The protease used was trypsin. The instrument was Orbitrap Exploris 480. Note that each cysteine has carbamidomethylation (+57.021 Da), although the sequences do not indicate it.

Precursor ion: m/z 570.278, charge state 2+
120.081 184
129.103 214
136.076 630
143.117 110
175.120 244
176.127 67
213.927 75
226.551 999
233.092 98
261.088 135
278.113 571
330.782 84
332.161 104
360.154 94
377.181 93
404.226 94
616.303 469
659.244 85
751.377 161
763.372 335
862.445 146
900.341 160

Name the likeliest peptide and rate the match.
1. YNVFPDQTR | confident, 99%

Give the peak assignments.
y1 at 175.12 | y3 at 404.23 | y5 at 616.30 | y6 at 763.37 | y7 at 862.45 | b2 at 278.11 | b3 at 377.18 | b2-NH3 at 261.09 | b3-NH3 at 360.15 | F immonium at 120.08 | Y immonium at 136.08

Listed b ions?
b2 and b3.